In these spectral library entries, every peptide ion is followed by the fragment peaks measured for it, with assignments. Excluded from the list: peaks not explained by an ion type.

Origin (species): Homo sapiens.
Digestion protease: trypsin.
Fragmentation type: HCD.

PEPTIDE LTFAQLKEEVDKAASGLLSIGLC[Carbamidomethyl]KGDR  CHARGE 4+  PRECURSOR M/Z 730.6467
120.080, 23 "imm(F)" | 173.128, 8 "int(LS-28)" | 175.119, 21 "y1" |
187.144, 28 "a2" | 197.128, 9 "b2-18" | 200.103, 8 "int(AQ)" |
201.123, 9 "int(LS)" | 215.139, 21 "b2" | 219.112, 5 "int(FA)" |
221.128, 11 "int(TF-28)" | 244.128, 7 "int(DK)" | 249.122, 11 "int(TF)" |
258.144, 11 "int(KE)" | 320.159, 7 "int(TFA)" | 329.182, 5 "int(ASGL)" |
344.196, 23 "b3-18" | 347.168, 26 "y3" | 403.201, 23 "y7^2" |
433.242, 6 "b4" | 459.744, 12 "y8^2" | 460.252, 7 "int(FAQL)" |
475.261, 13 "y4" | 503.259, 13 "y9^2" | 559.801, 16 "y10^2" |
561.301, 10 "b5" | 635.292, 35 "y5" | 644.853, 5 "y12^2" |
645.355, 6 "y12^2 isotope" | 688.370, 17 "y13^2" | 723.889, 18 "y14^2" |
748.377, 15 "y6" | 749.394, 8 "y21^3" | 759.405, 18 "y15^2" |
805.396, 100 "y7" | 823.454, 8 "y16^2" | 853.455, 8 "y24^3" |
853.790, 18 "y24^3 isotope" | 880.965, 6 "y17^2" | 901.489, 10 "b17^2" |
902.483, 13 "y25^3" | 918.481, 32 "y8" | 1005.512, 59 "y9" |
1059.539, 12 "y20^2" | 1118.597, 21 "y10" | 1123.587, 6 "y21^2" |
1124.093, 9 "y21^2 isotope" | 1274.657, 7 "b11" | 1288.703, 8 "y12" |
1375.733, 9 "y13"
Reliability: secure, 99%

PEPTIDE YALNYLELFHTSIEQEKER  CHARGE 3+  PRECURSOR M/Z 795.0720
175.119, 22 "y1" | 185.128, 8 "int(AL)" | 207.113, 95 "a2" |
228.134, 23 "int(LN)" | 235.107, 100 "b2" | 243.132, 13 "int(LE)" |
250.118, 11 "int(NY-28)" | 278.113, 12 "int(NY)" | 285.134, 10 "int(FH)" |
299.171, 9 "int(ALN)" | 348.190, 11 "b3" | 391.196, 20 "int(LNY)" |
406.196, 10 "int(YLE)" | 432.255, 16 "y3" | 462.235, 14 "b4" |
520.238, 10 "int(NYLE)" | 561.295, 7 "y4" | 619.807, 10 "y10-18^2" |
625.301, 7 "b5" | 628.812, 17 "y10^2" | 689.357, 18 "y5" |
702.349, 21 "y11^2" | 758.889, 21 "y12^2" | 814.409, 15 "y13-18^2" |
818.398, 21 "y6" | 823.412, 37 "y13^2" | 879.955, 53 "y14^2" |
931.489, 14 "y7" | 952.978, 9 "y15-17^2" | 961.485, 44 "y15^2" |
1009.506, 9 "y16-18^2" | 1009.999, 14 "y16-17^2" | 1010.502, 20 "y16-17^2 isotope" |
1018.510, 96 "y8" | 1066.539, 15 "y17-17^2" | 1075.050, 41 "y17^2" |
1101.545, 7 "y9-18" | 1110.565, 21 "y18^2" | 1119.562, 50 "y9" |
1238.609, 7 "y10-18" | 1256.620, 47 "y10" | 1403.686, 26 "y11" |
1516.754, 11 "y12" | 1645.809, 8 "y13"
Reliability: secure, 99%

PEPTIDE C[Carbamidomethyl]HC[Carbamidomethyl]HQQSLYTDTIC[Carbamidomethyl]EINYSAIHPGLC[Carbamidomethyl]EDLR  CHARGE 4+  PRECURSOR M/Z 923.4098
288.203, 66 "y2" | 290.080, 12 "int(C[Carbamidomethyl]E)" | 298.096, 14 "b2" |
403.162, 9 "int(IC[Carbamidomethyl]E)" | 426.155, 15 "b6^2" | 460.666, 28 "b7-18^2" |
469.670, 31 "b7^2" | 517.207, 31 "b8-18^2" | 526.213, 26 "b8^2" |
548.764, 8 "y9^2" | 607.744, 22 "b9^2" | 649.258, 12 "b10-18^2" |
684.336, 8 "y12^2" | 715.782, 21 "b11^2" | 723.242, 11 "b5" |
757.300, 41 "b12-18^2" | 765.868, 8 "y13^2" | 813.841, 12 "b13-18^2" |
814.342, 16 "b13-17^2" | 822.890, 26 "y14^2" | 851.303, 11 "b6" |
862.415, 12 "y7" | 879.435, 14 "y15^2" | 943.961, 12 "y16^2" |
959.461, 100 "y8" | 1023.973, 56 "y17^2" | 1033.398, 10 "b8-18" |
1051.423, 16 "b8" | 1080.509, 16 "y18^2" | 1096.519, 37 "y9" |
1131.043, 8 "y19^2" | 1209.603, 9 "y10" | 1214.484, 14 "b9" |
1239.081, 14 "y21^2" | 1280.638, 9 "y11" | 1367.664, 11 "y12"
Reliability: secure, 99%